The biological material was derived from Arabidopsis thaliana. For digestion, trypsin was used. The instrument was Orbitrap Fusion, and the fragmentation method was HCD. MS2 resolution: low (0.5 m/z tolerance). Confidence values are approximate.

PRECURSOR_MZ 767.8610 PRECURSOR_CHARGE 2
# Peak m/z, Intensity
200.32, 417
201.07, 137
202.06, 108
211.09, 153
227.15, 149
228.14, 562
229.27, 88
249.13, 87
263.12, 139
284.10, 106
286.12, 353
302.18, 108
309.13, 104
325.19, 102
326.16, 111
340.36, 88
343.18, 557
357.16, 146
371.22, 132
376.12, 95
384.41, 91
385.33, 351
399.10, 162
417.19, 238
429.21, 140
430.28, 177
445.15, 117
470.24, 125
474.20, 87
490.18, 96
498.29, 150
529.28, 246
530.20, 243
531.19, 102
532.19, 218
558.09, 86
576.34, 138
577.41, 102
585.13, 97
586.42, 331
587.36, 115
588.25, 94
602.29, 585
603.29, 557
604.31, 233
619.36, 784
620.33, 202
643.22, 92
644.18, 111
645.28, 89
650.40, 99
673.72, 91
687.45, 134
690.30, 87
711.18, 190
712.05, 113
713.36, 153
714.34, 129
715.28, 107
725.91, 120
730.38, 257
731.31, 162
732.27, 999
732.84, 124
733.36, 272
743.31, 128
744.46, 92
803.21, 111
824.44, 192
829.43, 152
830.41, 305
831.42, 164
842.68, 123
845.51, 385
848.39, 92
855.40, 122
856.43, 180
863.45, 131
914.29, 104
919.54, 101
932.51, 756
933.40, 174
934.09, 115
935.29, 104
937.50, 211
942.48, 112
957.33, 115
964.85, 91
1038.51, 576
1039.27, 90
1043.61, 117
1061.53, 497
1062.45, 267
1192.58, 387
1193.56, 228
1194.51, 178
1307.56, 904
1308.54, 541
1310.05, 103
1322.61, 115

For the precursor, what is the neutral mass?
From (m/z − 1.00728) × 2 we get 1533.707 Da.

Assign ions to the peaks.
417.19 -> y3, 532.19 -> y4, 619.36 -> y5, 732.27 -> y6, 845.51 -> y7, 932.51 -> y8, 1061.53 -> y9, 1192.58 -> y10, 1307.56 -> y11, 228.14 -> b2, 343.18 -> b3, 474.20 -> b4, 690.30 -> b6, 602.29 -> y5-NH3, 211.09 -> b2-NH3, 325.19 -> b3-H2O, 326.16 -> b3-NH3, 620.33 -> y5 M+1, 933.40 -> y8 M+1, 1062.45 -> y9 M+1, 1193.56 -> y10 M+1, 1308.54 -> y11 M+1

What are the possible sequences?
* NIDMESLISDQNR (confidence 0.99)

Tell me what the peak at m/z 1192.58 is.
mz=1192.58; ion=y10; description=the last 10 residues (MESLISDQNR), charge 1+

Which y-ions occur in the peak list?
y3, y4, y5, y6, y7, y8, y9, y10 and y11.